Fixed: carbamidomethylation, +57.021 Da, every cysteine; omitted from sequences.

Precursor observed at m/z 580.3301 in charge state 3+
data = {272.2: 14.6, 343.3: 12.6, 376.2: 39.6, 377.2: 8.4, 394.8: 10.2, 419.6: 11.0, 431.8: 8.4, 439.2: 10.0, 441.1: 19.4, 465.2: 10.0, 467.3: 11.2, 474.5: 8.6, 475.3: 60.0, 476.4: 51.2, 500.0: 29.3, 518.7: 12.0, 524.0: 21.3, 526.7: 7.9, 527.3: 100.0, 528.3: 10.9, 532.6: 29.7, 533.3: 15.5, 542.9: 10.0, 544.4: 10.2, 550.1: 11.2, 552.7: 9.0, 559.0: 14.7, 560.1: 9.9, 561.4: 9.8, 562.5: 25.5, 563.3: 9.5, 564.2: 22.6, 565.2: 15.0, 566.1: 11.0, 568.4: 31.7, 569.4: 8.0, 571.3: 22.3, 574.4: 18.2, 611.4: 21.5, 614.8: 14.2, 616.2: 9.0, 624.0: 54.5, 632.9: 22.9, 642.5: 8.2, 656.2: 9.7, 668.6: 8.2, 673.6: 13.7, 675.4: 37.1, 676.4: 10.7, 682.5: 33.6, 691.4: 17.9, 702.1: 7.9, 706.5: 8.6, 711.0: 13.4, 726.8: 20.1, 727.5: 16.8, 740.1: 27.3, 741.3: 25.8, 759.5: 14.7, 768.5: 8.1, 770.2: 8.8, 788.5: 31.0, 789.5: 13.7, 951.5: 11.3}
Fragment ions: 376.2 (y4+); 475.3 (y5+ +V); 574.4 (y6+ +V); 675.4 (y7+ +T); 788.5 (y8+ +L); 394.8 (y8++); 951.5 (b9+); 632.9 (b12++ +LTV); 682.5 (b13++ +V); 711.0 (b14++ +G); 768.5 (b15++ +D); 624.0 (b12-H2O++); 702.1 (b14-H2O++); 377.2 (y4+ M+1); 676.4 (y7+ M+1); 789.5 (y8+ M+1)
First choice: GGRIFTFTALTVVGDGK
Chance of being right: 99%
Alternatives: none
Elemental formula: C79H127N21O23
Mass error: +15.6 ppm
Explained intensity: 31%
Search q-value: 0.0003

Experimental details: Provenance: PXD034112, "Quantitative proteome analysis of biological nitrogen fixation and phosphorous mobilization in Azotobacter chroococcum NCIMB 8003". Cells washed in phosphate buffer, sonicated, proteins precipitated with 2D Clean-Up kit, resuspended in urea buffer; label-free LC-MS/MS on Orbitrap Fusion. Experimental condition: organism: Azotobacter chroococcum; strain: NCIMB 8003; material: cells. Proteins were subjected to digestion with trypsin. Instrument used: Orbitrap Fusion. Fragmentation used: CID. Fragments were measured at unit resolution, so match them within 0.5 m/z.